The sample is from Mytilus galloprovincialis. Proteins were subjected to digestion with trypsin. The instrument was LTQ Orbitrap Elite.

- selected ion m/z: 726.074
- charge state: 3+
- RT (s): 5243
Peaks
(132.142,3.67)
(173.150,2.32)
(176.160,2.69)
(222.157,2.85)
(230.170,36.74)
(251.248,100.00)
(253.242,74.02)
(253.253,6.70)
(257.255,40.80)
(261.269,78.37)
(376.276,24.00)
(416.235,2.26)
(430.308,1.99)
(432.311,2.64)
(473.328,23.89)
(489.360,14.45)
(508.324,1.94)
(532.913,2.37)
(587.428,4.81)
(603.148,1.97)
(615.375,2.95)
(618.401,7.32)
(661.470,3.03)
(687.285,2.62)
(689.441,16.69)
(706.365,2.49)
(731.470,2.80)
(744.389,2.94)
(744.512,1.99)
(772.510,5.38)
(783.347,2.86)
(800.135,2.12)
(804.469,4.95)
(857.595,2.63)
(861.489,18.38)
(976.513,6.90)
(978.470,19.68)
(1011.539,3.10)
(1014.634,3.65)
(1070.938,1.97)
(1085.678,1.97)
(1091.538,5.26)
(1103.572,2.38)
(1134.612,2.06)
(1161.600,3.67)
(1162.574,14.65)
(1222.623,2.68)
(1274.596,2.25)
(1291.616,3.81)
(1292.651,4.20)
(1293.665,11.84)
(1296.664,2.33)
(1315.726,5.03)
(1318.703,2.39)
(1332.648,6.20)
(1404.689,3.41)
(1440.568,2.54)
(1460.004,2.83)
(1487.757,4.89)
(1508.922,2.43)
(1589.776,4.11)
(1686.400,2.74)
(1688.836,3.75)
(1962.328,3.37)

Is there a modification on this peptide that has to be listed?
Yes, list a TMT 6/10/11-plex tag on the N-terminus, a TMT 6/10/11-plex tag on K1 and a TMT 6/10/11-plex tag on K14.

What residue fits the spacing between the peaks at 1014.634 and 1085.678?
That is a gap of 71.044, so it matches alanine (A) (residue mass 71.037).

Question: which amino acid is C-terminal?
Residue: lysine (K).

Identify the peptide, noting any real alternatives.
[TMT6plex]-K[TMT6plex]GQIEADDGDAEIK[TMT6plex]
Confidence: near certain, 99%

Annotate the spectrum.
tag ion 230.17, y1 376.28, y2 489.36, b1 587.43, y3 618.40, y4 689.44, b10^2 744.39, a3 744.51, b3 772.51, y5 804.47, y6 861.49, y7 976.51, b5 1014.63, b6 1085.68, y8 1091.54, y9 1162.57, y10-NH3 1274.60, y10 1291.62, b8 1315.73, y11 1404.69, b10 1487.76, y13 1589.78

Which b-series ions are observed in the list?
b1, b3, b5, b6, b8 and b10.

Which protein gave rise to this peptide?
KY-like immunoglobulin-like domain-containing protein (MGAL_10B000226, A0A8B6E6F7), residues 457 to 470 (other genes whose proteins hold it: 1).

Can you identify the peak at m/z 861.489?
The signal at m/z 861.489 corresponds to y6, namely the last 6 residues (GDAEIK), charge 1+.

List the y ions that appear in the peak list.
y1, y2, y3, y4, y5, y6, y7, y8, y9, y10, y11 and y13.